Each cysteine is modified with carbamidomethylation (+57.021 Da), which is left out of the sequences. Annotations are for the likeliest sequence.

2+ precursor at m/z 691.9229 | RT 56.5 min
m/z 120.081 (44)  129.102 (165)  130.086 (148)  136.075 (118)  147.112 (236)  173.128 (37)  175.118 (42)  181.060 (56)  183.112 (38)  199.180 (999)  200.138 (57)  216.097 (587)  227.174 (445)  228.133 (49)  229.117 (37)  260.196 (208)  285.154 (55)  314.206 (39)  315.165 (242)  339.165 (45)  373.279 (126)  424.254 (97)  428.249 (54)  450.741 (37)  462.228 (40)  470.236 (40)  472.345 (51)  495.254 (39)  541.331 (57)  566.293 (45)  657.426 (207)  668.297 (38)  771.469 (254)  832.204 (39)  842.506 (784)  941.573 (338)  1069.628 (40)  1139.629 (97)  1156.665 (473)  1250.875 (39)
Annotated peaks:
147.11,y1
260.20,y2
373.28,y3
472.35,y4
657.43,y6
771.47,y7
842.51,y8
941.57,y9
1069.63,y10
1156.67,y11
227.17,b2
314.21,b3
541.33,b5
129.10,y1-H2O
130.09,y1-NH3
1139.63,y11-NH3
424.25,b4-H2O
199.18,a2
200.14,internal-QV-CO
216.10,internal-SQ
228.13,internal-QV
285.15,internal-VAN
315.17,internal-SQV
428.25,internal-ISQV
Best candidate: LISQVANGQVLIK (prob. 99%)
Error: +1.4 ppm; Explained intensity: 89%; Bonds covered: 10 of 12; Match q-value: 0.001; Neutral mass: 1381.831 Da; Peptide ends: one end was not made by the enzyme; Stretches of unproven order: G8-Q9

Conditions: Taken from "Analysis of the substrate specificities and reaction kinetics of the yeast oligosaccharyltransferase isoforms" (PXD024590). Source species: Saccharomyces cerevisiae. The study compares the two isoforms of the yeast oligosaccharyltransferase complex, containing either Ost3p or Ost6p, purified from engineered strains that express only one isoform. Mass spectrometry of the purified complexes measured glycosylation site occupancy (after EndoH treatment) and site-specific glycan profiles on the complex glycoproteins Stt3p, Wbp1p and Ost1p. Kinetic assays with synthetic peptides and lipid-linked oligosaccharides were done separately by UPLC. Sample conditions: strain: BY4742 derivative; material: purified oligosaccharyltransferase complex; genotype: OST3 complex only (ost6 deletion, OST3 overexpression, OST4-1D4 tag); extract: tryptic peptides, EndoH deglycosylated. Protein digestion was performed with trypsin. Instrument = Q Exactive; fragmentation = HCD.